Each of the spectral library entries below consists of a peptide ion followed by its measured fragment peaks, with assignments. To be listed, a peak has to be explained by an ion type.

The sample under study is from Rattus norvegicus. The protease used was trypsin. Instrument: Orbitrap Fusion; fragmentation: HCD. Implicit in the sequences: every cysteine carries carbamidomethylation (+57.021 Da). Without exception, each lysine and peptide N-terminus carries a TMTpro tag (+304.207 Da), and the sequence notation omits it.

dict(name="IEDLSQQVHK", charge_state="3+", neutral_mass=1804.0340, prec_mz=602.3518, ions=[(183.113,4,"internal LS-H2O"),(198.087,5,"internal SQ-H2O"),(201.123,4,"internal LS"),(209.139,2,"internal VH-CO"),(216.098,13,"internal SQ"),(237.135,5,"internal VH"),(257.124,5,"internal QQ"),(294.693,32,"y2++"),(305.214,31,"tag ion"),(344.156,3,"internal SQQ"),(390.303,10,"a1"),(418.298,32,"b1"),(451.320,77,"y1"),(547.341,15,"b2"),(570.368,7,"y2-H2O"),(588.379,60,"y2"),(644.359,3,"b3-H2O"),(662.368,100,"b3"),(687.447,12,"y3"),(747.457,4,"a4"),(775.452,34,"b4"),(798.479,4,"y4-NH3"),(834.490,3,"a5"),(844.474,15,"b5-H2O"),(862.484,16,"b5"),(962.549,2,"a6"),(972.533,5,"b6-H2O"),(990.543,12,"b6"),(1118.602,8,"b7"),(1217.668,3,"b8")])
Probability correct: 99%

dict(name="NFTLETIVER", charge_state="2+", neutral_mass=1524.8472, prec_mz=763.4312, ions=[(120.081,7,"immonium F"),(158.092,15,"y1-NH3"),(175.119,100,"y1"),(187.144,8,"internal TL-CO"),(201.123,7,"internal VE-CO"),(215.139,15,"internal TL"),(229.118,12,"internal VE"),(243.134,10,"internal LE"),(287.135,10,"y2-NH3"),(304.161,10,"y2"),(305.214,22,"tag ion"),(326.171,13,"internal TLE-H2O"),(344.181,8,"internal TLE"),(386.203,9,"y3-NH3"),(391.262,7,"a1"),(403.230,13,"y3"),(419.257,36,"b1"),(516.314,9,"y4"),(538.330,11,"a2"),(566.326,21,"b2"),(599.350,6,"y5-H2O"),(617.361,55,"y5"),(649.363,11,"b3-H2O"),(667.373,36,"b3"),(746.403,6,"y6"),(780.457,23,"b4"),(859.487,9,"y7"),(909.500,26,"b5"),(960.535,14,"y8"),(992.538,24,"b6-H2O"),(1010.548,22,"b6"),(1105.620,6,"b7-H2O"),(1107.604,16,"y9")])
Probability correct: 99%

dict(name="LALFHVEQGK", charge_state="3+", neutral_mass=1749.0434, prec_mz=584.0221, ions=[(120.081,30,"immonium F"),(201.123,3,"internal VE-CO"),(209.140,8,"internal HV-CO"),(226.164,2,"y1++"),(229.118,3,"internal VE"),(237.134,7,"internal HV"),(254.674,2,"y2++"),(257.139,6,"internal FH-CO"),(285.134,7,"internal FH"),(305.214,14,"tag ion"),(384.203,2,"internal FHV"),(390.303,10,"a1"),(398.218,2,"internal LFH"),(418.298,34,"b1"),(443.777,16,"b5++"),(451.320,20,"y1"),(461.340,3,"a2"),(489.335,55,"b2"),(508.341,29,"y2"),(574.424,7,"a3"),(602.419,98,"b3"),(618.391,3,"y3-H2O"),(619.373,10,"y3-NH3"),(636.400,11,"y3"),(721.493,21,"a4"),(747.432,12,"y4-H2O"),(749.488,100,"b4"),(765.442,21,"y4"),(858.552,2,"a5"),(864.510,7,"y5"),(886.545,4,"b5")])
Probability correct: 99%

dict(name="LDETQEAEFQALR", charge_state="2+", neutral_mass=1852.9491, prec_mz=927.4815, ions=[(120.081,25,"immonium F"),(158.092,22,"y1-NH3"),(175.119,83,"y1"),(201.087,16,"internal EA"),(230.114,9,"internal TQ"),(258.108,16,"internal QE"),(271.176,12,"y2-NH3"),(276.134,25,"internal FQ"),(288.203,14,"y2"),(305.214,41,"tag ion"),(313.187,6,"internal QAL"),(329.146,9,"internal QEA"),(341.145,7,"internal ETQ-H2O"),(342.213,14,"y3-NH3"),(347.171,15,"internal FQA"),(359.156,7,"internal ETQ"),(359.240,17,"y3"),(373.206,7,"y6-H2O++"),(382.211,6,"y6++"),(390.303,39,"a1"),(418.298,51,"b1"),(470.272,6,"y4-NH3"),(487.299,14,"y4"),(533.325,75,"b2"),(634.367,97,"y5"),(662.368,41,"b3"),(745.405,14,"b4-H2O"),(763.414,34,"b4"),(834.447,78,"y7"),(891.474,27,"b5"),(963.490,17,"y8"),(1020.517,27,"b6"),(1074.523,7,"b7-NH3"),(1091.551,33,"b7"),(1192.595,46,"y10"),(1220.596,24,"b8"),(1303.626,26,"y11-H2O"),(1321.637,100,"y11"),(1419.641,8,"y12-NH3"),(1436.663,30,"y12")])
Probability correct: 99%

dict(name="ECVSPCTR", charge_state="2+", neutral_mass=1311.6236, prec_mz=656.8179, ions=[(158.092,24,"y1-NH3"),(175.119,90,"y1"),(259.140,15,"y2-NH3"),(276.166,28,"y2"),(305.214,38,"tag ion"),(347.138,17,"internal CVS"),(359.138,17,"internal PCT"),(406.262,44,"a1"),(419.171,18,"y3-NH3"),(434.257,74,"b1"),(516.223,100,"y4-NH3"),(533.250,73,"y4"),(566.292,19,"a2"),(594.287,72,"b2"),(603.255,29,"y5-NH3"),(620.281,38,"y5"),(665.361,28,"a3"),(693.355,53,"b3"),(719.350,22,"y6"),(752.393,18,"a4"),(762.377,33,"b4-H2O"),(780.388,69,"b4"),(862.352,13,"y7-NH3"),(879.381,94,"y7")])
Probability correct: 99%